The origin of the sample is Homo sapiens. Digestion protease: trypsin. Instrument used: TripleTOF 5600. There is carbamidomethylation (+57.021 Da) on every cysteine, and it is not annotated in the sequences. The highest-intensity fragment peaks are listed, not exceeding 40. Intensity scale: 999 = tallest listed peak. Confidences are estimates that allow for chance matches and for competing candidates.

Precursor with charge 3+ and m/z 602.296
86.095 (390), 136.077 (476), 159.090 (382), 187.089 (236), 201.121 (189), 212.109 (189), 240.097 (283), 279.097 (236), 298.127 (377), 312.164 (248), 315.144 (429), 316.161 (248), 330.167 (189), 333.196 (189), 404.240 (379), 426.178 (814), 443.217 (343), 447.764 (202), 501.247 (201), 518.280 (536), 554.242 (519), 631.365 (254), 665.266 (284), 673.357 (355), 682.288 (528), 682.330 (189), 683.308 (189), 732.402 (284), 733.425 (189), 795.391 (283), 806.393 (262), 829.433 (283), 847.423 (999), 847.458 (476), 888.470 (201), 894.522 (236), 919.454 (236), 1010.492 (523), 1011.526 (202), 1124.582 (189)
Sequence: (-17.03)-QQWQQLYDTLNAWK
Match confidence: almost certain
Could also be: none in contention
Modifications: cyclisation to pyroglutamate on the N-terminus
Formula: C84H117N21O24
Calculated monoisotopic mass: 1803.8580 Da
Explained intensity: 63%
Bonds covered: 10 of 13
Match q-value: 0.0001
Species: Homo sapiens
Stretches of unproven order: Q1-Q2, N11-A12, W13-K14
Fragment matches:
- immonium L/I, 86.095
- immonium Y, 136.077
- immonium W, 159.090
- b2, 240.097
- int(YD), 279.097
- int(QW), 315.144
- y2-NH3, 316.161
- int(DTL), 330.167
- y2, 333.196
- b3, 426.178
- y4-NH3, 501.247
- y4, 518.280
- b4, 554.242
- y5, 631.365
- b5-NH3, 665.266
- b5, 682.288
- y6, 732.402
- b6, 795.391
- y7-H2O, 829.433
- y7, 847.423
- y8, 1010.492